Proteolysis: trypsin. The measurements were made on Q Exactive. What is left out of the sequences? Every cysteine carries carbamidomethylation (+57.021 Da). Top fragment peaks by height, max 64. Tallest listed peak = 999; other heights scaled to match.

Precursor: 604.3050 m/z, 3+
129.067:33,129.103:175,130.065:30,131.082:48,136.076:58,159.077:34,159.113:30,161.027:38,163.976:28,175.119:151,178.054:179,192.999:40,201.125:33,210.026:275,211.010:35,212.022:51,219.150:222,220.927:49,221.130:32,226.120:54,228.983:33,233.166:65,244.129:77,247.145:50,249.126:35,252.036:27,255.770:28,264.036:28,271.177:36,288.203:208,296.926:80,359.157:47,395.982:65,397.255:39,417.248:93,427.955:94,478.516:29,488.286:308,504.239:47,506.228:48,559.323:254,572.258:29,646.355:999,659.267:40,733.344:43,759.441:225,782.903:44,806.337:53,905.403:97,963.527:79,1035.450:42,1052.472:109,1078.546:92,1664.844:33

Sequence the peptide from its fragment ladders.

Precursor record: m/z 604.3050 | charge 3+ | neutral mass 1809.893 Da.

Starting from water plus a proton (19.018), the y series reads from the C-terminus:
y1 175.119: +156.101 = R
y2 288.203: +113.084 = L/I
y3 417.248: +129.045 = E
y4 488.286: +71.038 = A
y5 559.323: +71.037 = A
y6 646.355: +87.032 = S
y7 759.441: +113.086 = L/I
y9 963.527: +204.086 = a gap, perhaps F + G
y10 1078.546: +115.019 = perhaps D
From the last y ion to the intact peptide (MH+): 732.35 = unidentified residues

Take a proton (1.007) as the start and read the b series from the N-terminus:
b2 247.145: +246.138 = a gap, perhaps F + V
b? 733.344: +486.199 = unidentified residues
b? 905.403: +172.059 = a gap, perhaps D + G
b? 1052.472: +147.069 = F

The complement of y 963.527 lies 57.02 from b 905.403: G

Result: <246.138><486.199><115.019>GFLSAAELR, incomplete where a mass is shown. L = Leu or Ile.

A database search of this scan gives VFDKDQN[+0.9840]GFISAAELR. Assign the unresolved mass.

246.138 Da is VF, whose residues add up to 246.137.
486.199 Da is DKDQ, whose residues add up to 486.207.
115.019 Da is N[+0.9840], whose residues add up to 115.027.
Whole peptide: calculated 1809.890 Da, measured 1809.893.

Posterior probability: 0.98
Annotated peaks:
- internal SA-CO, 131.082
- internal SA, 159.077
- y1+, 175.119
- internal IS, 201.125
- a2+, 219.150
- internal DK, 244.129
- b2+, 247.145
- y2-NH3+, 271.177
- y2+, 288.203
- internal DKD, 359.157
- y3+, 417.248
- y4+, 488.286
- internal FDKD, 506.228
- y5+, 559.323
- y6+, 646.355
- b6+, 733.344
- y7+, 759.441
- b8+, 905.403
- y9+, 963.527
- b9-NH3+, 1035.450
- b9+, 1052.472
- y10+, 1078.546